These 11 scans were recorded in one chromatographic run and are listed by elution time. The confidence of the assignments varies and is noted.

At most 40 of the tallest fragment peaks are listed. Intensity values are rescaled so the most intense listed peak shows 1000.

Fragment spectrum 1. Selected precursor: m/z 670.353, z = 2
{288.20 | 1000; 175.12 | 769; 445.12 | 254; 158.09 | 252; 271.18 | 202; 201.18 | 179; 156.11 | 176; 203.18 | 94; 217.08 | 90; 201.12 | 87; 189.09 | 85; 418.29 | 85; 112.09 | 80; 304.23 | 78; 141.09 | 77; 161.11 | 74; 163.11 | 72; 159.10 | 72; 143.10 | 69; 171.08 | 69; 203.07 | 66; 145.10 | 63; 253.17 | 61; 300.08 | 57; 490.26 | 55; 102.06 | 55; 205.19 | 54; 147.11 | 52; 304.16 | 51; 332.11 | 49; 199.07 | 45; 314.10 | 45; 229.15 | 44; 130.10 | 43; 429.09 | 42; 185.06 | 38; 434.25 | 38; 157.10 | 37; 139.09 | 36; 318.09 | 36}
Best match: (+304.21)-LTSEDSDLR (confident, 99%)
Measured neutral mass: 1338.691 Da
Fragment assignments: y2 = 288.20; y1 = 175.12; y1-NH3 = 158.09; y2-NH3 = 271.18; internal-SE = 217.08; internal-TS = 189.09; b1 = 418.29; R-NH3 immonium = 112.09; internal-TS-H2O = 171.08; internal-DS = 203.07; internal-DSD-H2O = 300.08; y4 = 490.26; E immonium = 102.06; internal-SED = 332.11; internal-SE-H2O = 199.07; internal-SED-H2O = 314.10; internal-DS-H2O = 185.06; internal-DSD = 318.09

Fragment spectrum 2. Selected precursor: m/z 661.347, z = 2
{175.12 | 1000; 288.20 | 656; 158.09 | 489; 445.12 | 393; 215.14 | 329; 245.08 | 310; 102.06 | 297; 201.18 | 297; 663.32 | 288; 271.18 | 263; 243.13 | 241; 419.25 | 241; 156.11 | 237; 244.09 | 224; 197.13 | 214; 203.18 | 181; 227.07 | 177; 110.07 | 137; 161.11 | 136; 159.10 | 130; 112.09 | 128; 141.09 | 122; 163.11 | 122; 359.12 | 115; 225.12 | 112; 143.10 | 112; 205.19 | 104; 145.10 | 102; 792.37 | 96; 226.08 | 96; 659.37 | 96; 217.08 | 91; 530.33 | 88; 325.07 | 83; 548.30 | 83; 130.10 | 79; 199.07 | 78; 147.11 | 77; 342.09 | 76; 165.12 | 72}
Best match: (+304.21)-NEDELELR (confident, 99%)
Measured neutral mass: 1320.679 Da
Fragment assignments: y1 = 175.12; y2 = 288.20; y1-NH3 = 158.09; internal-EL-CO = 215.14; internal-ED = 245.08; E immonium = 102.06; b3 = 663.32; y2-NH3 = 271.18; internal-EL = 243.13; b1 = 419.25; internal-ED-H2O = 227.07; R-NH3 immonium = 112.09; internal-EL-H2O = 225.12; b4 = 792.37; y5 = 659.37; internal-ED-CO = 217.08; y4 = 530.33; b2 = 548.30

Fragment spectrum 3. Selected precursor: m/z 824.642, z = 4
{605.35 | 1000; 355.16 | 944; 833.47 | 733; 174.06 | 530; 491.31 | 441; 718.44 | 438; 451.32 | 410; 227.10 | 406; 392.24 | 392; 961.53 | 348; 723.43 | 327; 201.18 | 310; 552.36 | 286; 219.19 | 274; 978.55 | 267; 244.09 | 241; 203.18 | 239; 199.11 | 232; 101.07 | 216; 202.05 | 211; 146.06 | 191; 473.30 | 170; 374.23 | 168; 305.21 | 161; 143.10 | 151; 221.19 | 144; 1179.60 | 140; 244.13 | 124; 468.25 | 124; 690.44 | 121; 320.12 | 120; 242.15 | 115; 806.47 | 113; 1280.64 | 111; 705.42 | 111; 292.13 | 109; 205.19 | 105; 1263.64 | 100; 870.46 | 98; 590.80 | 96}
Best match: no confident match
Measured neutral mass: 3294.539 Da

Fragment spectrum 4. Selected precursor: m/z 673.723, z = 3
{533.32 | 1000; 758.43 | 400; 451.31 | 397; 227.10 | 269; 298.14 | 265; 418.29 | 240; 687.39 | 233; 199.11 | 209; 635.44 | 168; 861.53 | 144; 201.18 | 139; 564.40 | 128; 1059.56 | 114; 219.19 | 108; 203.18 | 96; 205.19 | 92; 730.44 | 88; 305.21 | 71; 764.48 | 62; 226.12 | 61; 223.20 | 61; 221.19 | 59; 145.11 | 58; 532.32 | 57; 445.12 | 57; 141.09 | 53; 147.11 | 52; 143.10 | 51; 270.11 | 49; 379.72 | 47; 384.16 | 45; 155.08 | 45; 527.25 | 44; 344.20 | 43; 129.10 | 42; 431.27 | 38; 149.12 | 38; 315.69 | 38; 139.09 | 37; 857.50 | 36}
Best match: (+304.21)-LDPGAVSDVPEAIK(+304.21) (confident, 99%)
Measured neutral mass: 2018.147 Da
Fragment assignments: b2 = 533.32; b5 = 758.43; y1 = 451.31; internal-PE = 227.10; internal-PEA = 298.14; b1 = 418.29; b4 = 687.39; internal-PE-CO = 199.11; y3 = 635.44; y5 = 861.53; y2 = 564.40; b8 = 1059.56; a5 = 730.44; intact tag = 305.21; y4 = 764.48; internal-PGA = 226.12; internal-DPG = 270.11; internal-PG = 155.08; internal-PGAVSD = 527.25; y5++ = 431.27; b6 = 857.50

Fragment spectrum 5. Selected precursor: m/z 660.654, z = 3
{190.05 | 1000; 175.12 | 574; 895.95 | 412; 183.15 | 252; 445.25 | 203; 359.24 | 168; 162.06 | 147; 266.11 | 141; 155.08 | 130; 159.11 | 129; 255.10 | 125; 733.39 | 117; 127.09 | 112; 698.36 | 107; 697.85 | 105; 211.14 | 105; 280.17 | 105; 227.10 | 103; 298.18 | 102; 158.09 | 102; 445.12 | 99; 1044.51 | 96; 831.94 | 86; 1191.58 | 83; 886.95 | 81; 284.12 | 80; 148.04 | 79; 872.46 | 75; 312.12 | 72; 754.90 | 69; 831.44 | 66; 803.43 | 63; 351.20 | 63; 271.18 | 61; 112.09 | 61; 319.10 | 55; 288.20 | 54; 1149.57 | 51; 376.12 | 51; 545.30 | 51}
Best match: (+42.01)-M(+15.99)EGPLSVFGDRSTGEAIR (confident, 99%)
Measured neutral mass: 1978.940 Da
Fragment assignments: b1 = 190.05; y1 = 175.12; y17++ = 895.95; internal-PL-CO = 183.15; y8++ = 445.25; y3 = 359.24; a1 = 162.06; internal-EGP-H2O = 266.11; internal-GP = 155.08; b2-CH4SO = 255.10; y7 = 733.39; internal-GP-CO = 127.09; y13++ iso1 = 698.36; y13++ = 697.85; internal-PL = 211.14; internal-PLS-H2O = 280.17; internal-PLS = 298.18; y1-NH3 = 158.09; y10-NH3 = 1044.51; y16++ iso1 = 831.94; y11-NH3 = 1191.58; y17-H2O++ = 886.95; internal-EGP = 284.12; y8-NH3 = 872.46; b3-CH4SO = 312.12; y16++ = 831.44; y2-NH3 = 271.18; R-NH3 immonium = 112.09; b2 = 319.10; y2 = 288.20; b3 = 376.12; y5 = 545.30

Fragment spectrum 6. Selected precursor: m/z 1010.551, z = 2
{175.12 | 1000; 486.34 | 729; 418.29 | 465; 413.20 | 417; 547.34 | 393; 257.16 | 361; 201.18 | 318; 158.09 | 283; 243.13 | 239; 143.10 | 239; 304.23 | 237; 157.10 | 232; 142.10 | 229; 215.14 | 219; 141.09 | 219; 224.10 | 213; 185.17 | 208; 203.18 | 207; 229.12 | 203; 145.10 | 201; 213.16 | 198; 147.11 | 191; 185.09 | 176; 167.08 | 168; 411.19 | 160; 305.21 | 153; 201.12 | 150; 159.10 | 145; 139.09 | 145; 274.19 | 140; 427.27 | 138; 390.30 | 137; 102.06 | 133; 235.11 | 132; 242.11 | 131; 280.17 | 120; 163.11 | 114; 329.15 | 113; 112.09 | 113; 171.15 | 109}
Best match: (+304.21)-IELEEM(+15.99)GPSLDLVVR (probable, 90%)
Measured neutral mass: 2019.087 Da
Fragment assignments: y1 = 175.12; y4 = 486.34; b1 = 418.29; internal-PSLD = 413.20; b2 = 547.34; y2-NH3 = 257.16; y1-NH3 = 158.09; internal-GPS-H2O = 224.10; intact tag = 305.21; y2 = 274.19; a1 = 390.30; E immonium = 102.06; internal-GPS = 242.11; R-NH3 immonium = 112.09

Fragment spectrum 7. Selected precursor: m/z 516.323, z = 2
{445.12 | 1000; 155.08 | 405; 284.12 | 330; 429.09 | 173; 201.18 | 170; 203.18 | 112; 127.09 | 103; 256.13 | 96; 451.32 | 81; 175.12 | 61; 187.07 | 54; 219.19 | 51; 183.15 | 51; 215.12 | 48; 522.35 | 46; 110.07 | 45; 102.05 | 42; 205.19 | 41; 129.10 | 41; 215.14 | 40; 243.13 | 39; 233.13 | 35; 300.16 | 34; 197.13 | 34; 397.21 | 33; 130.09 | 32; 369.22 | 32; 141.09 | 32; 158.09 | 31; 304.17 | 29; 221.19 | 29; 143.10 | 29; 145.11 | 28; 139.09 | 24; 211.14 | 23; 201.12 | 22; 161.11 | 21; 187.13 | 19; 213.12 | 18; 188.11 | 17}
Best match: no confident match
Measured neutral mass: 1030.631 Da

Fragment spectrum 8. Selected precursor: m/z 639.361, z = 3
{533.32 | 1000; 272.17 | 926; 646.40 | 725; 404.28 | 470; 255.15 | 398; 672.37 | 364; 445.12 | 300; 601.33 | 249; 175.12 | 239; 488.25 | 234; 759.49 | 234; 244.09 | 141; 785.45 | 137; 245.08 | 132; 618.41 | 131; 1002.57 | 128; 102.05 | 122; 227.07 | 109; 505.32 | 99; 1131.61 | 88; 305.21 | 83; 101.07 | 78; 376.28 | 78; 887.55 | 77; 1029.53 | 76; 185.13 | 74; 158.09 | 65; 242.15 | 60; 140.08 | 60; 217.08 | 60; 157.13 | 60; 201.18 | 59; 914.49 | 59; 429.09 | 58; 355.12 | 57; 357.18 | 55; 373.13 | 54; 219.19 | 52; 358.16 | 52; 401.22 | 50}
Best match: (+304.21)-VELLQDELALSEPR (confident, 99%)
Measured neutral mass: 1915.061 Da
Fragment assignments: b2 = 533.32; y2 = 272.17; b3 = 646.40; b1 = 404.28; y2-NH3 = 255.15; y6 = 672.37; y5 = 601.33; y1 = 175.12; y4 = 488.25; b4 = 759.49; internal-QD = 244.09; y7 = 785.45; internal-DE = 245.08; a3 = 618.41; b6 = 1002.57; E immonium = 102.05; internal-DE-H2O = 227.07; a2 = 505.32; b7 = 1131.61; intact tag = 305.21; Q immonium = 101.07; a1 = 376.28; b5 = 887.55; y9 = 1029.53; internal-LA = 185.13; y1-NH3 = 158.09; internal-LQ = 242.15; internal-SE = 217.08; internal-LA-CO = 157.13; y8 = 914.49; internal-QDE-H2O = 355.12; internal-LQD = 357.18; internal-QDE = 373.13; internal-DEL = 358.16; y3 = 401.22

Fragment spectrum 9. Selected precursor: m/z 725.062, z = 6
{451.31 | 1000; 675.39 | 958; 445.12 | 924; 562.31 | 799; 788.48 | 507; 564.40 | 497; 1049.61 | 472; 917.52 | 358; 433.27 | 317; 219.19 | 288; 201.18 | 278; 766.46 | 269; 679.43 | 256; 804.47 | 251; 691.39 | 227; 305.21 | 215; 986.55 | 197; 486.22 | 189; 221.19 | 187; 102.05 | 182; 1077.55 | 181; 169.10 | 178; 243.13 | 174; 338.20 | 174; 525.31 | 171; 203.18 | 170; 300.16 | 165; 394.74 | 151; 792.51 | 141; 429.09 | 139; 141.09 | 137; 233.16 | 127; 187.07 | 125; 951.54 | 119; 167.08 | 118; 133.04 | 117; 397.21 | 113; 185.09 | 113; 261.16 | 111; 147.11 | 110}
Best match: (+304.21)-QELIEC(+57.02)VANSDEQLGELFLEEK(+304.21)IPSVSDLK(+304.21) (probable, 90%)
Measured neutral mass: 4344.328 Da
Fragment assignments: y1 = 451.31; b3 = 675.39; b2 = 562.31; b4 = 788.48; y2 = 564.40; y7 = 1049.61; b5 = 917.52; b1 = 433.27; y4 = 766.46; y3 = 679.43; internal-LEEK(+304.21) = 804.47; internal-EEK(+304.21) = 691.39; intact tag = 305.21; internal-DEQL = 486.22; E immonium = 102.05; b6 = 1077.55; internal-EL = 243.13; y7++ = 525.31; internal-LGE = 300.16; internal-LF-CO = 233.16; internal-GE = 187.07; internal-PS-H2O = 167.08; C(cam) immonium = 133.04; internal-PS = 185.09; internal-LF = 261.16

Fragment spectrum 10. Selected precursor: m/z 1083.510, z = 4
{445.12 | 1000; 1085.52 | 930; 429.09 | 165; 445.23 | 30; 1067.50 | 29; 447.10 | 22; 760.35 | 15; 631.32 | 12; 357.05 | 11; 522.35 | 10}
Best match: no peptide assigned
Measured neutral mass: 4330.011 Da

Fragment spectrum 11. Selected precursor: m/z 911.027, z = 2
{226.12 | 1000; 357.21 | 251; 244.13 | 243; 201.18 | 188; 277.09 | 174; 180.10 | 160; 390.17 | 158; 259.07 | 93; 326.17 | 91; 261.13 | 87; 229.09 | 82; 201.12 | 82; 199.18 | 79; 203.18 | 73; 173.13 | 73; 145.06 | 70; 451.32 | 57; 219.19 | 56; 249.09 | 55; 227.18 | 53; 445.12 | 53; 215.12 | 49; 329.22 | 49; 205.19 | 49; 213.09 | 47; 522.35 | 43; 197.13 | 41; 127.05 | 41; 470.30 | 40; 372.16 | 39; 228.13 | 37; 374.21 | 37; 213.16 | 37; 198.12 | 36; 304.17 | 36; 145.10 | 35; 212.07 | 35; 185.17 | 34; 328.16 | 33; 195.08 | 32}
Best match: unidentified
Measured neutral mass: 1820.039 Da

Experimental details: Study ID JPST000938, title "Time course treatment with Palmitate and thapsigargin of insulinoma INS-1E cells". organism=Rattus rattus. Conditions of this sample: material: INS-1E insulinoma cells; strain: INS-1E. Protein cleavage by trypsin. Fragmentation by HCD; spectra measured on LTQ Orbitrap Velos.